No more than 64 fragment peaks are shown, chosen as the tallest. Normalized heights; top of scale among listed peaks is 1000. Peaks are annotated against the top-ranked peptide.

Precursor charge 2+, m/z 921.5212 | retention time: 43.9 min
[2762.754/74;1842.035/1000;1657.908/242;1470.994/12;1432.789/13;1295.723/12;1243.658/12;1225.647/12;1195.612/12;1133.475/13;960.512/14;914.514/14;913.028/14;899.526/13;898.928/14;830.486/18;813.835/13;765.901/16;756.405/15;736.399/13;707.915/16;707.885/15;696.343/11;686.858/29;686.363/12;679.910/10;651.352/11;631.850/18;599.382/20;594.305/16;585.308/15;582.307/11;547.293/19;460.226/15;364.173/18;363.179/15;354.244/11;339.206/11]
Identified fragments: 599.382 = y5, 1295.723 = y11, 1432.789 = y12, 1657.908 = y15, 339.206 = b4, 547.293 = b6, 1243.658 = b12, 686.363 = b13^2, 354.244 = y3-H2O, 707.915 = y12-H2O^2, 1225.647 = b12-H2O, 1842.035 = precursor, 460.226 = int(PGAHP)
Top hit: AIPGAHPWQVSVQVKPK
P(correct): 0.90
Other contenders: none
Modifications: none
Formula: C86H136N24O21
Calculated monoisotopic mass: 1841.0312 Da
Error: -1.8 ppm
Observed mass: 1841.028 Da

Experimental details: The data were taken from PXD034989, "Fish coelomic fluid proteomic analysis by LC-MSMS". Enzymatic digestion was performed using trypsin. Instrument for these spectra: timsTOF Pro.